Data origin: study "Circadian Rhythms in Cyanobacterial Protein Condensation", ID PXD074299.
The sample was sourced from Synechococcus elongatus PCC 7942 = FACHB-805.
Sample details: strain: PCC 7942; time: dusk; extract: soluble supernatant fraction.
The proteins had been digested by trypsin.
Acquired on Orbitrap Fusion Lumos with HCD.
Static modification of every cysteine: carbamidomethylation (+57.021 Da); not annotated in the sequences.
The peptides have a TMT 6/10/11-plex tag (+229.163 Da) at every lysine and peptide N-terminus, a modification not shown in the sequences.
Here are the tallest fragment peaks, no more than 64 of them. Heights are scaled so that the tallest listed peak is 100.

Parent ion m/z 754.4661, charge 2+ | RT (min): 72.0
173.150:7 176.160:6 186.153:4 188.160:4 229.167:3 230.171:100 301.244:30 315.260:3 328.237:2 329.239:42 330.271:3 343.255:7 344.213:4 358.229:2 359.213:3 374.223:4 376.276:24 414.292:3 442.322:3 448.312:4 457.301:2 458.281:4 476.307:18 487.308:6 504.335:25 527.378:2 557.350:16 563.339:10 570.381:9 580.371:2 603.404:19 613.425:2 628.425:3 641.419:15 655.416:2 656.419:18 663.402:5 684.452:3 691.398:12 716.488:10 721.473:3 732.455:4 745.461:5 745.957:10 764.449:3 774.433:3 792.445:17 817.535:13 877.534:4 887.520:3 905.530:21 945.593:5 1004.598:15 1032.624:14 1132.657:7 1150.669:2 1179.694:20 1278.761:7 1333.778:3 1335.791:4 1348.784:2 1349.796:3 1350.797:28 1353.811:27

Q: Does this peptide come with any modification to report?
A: No.

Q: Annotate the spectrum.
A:
* 230.171 = intact tag
* 301.244 = a1
* 329.239 = b1
* 376.276 = y1
* 448.312 = a2
* 476.307 = b2
* 487.308 = y2-NH3
* 504.335 = y2
* 563.339 = b3
* 603.404 = y3
* 663.402 = a4
* 691.398 = b4
* 716.488 = y4
* 745.461 = parent-H2O 2+
* 745.957 = parent-NH3 2+
* 764.449 = a5
* 774.433 = b5-H2O
* 792.445 = b5
* 817.535 = y5
* 877.534 = a6
* 887.520 = b6-H2O
* 905.530 = b6
* 945.593 = y6
* 1004.598 = b7
* 1032.624 = y7
* 1132.657 = b8
* 1179.694 = y8

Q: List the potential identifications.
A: VFSQTLVQK
Match probability: 99%
Runners-up: n/a

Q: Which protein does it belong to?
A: Twitching motility protein (Synpcc7942_2070, Q31LG9), residues 265 to 273 (shared; other genes: 1).

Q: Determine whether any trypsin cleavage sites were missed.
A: Zero missed sites.

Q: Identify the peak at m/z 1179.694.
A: m/z 1179.694 is y8: the last 8 residues (FSQTLVQK), charge 1+.